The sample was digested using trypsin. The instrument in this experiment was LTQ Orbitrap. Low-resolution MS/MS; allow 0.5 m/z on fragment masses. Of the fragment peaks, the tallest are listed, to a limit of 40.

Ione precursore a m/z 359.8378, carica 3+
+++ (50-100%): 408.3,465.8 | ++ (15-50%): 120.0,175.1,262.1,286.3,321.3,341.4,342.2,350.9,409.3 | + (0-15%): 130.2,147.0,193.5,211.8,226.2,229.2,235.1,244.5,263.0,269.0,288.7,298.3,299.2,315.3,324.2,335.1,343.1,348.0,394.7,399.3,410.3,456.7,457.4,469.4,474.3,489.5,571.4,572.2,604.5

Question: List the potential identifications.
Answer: {"FDDKYFSR": 0.99}

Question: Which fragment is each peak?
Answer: 120.0: immonium F, 175.1: y1, 235.1: a2, 262.1: y2, 335.1: b5^2, 350.9: y5^2, 408.3: y6^2, 456.7: y7-H2O^2, 465.8: y7^2, 572.2: y4

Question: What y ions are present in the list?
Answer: y1, y2, y4, y5, y6 and y7.

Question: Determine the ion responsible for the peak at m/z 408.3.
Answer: The peak at m/z 408.3 is y6^2: the last 6 residues (DKYFSR), charge 2+.

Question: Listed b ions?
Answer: b5.

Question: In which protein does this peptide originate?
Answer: RHOMBOID-like protein (P0416D03.39, Q5ZDM9), residues 303 to 310; the same sequence is also encoded elsewhere (other genes: 2).